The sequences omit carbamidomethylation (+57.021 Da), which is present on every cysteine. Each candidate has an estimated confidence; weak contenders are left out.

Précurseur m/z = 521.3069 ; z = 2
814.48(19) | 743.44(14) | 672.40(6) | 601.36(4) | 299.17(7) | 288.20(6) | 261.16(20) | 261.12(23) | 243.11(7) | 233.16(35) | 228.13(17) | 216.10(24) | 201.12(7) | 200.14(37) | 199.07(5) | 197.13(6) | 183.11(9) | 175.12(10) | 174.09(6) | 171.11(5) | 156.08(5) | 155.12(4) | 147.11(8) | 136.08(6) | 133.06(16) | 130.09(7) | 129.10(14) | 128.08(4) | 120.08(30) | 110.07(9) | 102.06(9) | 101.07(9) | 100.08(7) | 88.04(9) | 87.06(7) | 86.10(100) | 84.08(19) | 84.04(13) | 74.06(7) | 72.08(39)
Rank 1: NLAAALAELR (99%)
Chemical formula: C45H80N14O14
Calculated monoisotopic mass: 1040.5978 Da
Error: +1.3 ppm
Intensity explained: 42%
Bond coverage: 6 of 9
Source protein: Talin 1 (TLN1, H0YUF7)
Fragment matches: y1 = 175.12, y2 = 288.20, y5 = 601.36, y6 = 672.40, y7 = 743.44, y8 = 814.48, b2 = 228.13, b3 = 299.17, a1 = 87.06, a2 = 200.14, imm. E-H2O = 84.04, imm. L/I = 86.10, imm. E = 102.06

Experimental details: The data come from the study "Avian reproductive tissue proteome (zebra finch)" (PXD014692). Sample: Taeniopygia guttata. The sample: run type: fraction series; extract: RIPA buffer protein extract, SDS-PAGE in-gel tryptic digest. Proteins were subjected to digestion with trypsin. The instrument in this experiment was Q Exactive; ions were fragmented by HCD.